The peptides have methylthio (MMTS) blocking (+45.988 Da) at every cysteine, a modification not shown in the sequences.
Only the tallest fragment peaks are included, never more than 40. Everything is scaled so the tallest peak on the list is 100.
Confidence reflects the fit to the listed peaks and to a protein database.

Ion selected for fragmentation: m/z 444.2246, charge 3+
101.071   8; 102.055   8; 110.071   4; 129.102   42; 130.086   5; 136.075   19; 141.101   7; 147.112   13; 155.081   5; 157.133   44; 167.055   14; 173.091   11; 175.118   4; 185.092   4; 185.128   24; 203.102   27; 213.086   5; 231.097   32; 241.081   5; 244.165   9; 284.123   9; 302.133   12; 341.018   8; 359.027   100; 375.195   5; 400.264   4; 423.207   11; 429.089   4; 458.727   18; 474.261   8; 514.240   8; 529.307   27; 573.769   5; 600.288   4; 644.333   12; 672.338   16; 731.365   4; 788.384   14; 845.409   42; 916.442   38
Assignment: LATEAGGSDERPK (high)
Modifications: none; Theoretical neutral mass: 1329.6525 Da; Precursor error: -0.4 ppm; Matched intensity: 67%; Neutral mass: 1329.652 Da
Ion assignments: 102.055 (Imm-E), 129.102 (y1-H2O), 130.086 (y1-NH3), 147.112 (y1), 155.081 (int. AT-H2O), 157.133 (a2), 173.091 (int. AT), 185.128 (b2), 203.102 (int. TE-CO), 213.086 (int. TE-H2O), 231.097 (int. TE), 244.165 (y2), 284.123 (int. ATE-H2O), 302.133 (int. ATE), 400.264 (y3), 423.207 (y8^2), 458.727 (y9^2), 514.240 (y10-H2O^2), 529.307 (y4), 573.769 (y11^2), 644.333 (y5), 731.365 (y6), 788.384 (y7), 845.409 (y8), 916.442 (y9)

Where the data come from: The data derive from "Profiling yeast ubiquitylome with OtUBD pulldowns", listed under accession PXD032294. Derived from Saccharomyces cerevisiae. Conditions of this sample: material: whole cell lysate, affinity pulldown eluate; medium: YPD; time: mid-exponential phase. Digestion: trypsin. The experiment used Q Exactive as its mass spectrometer.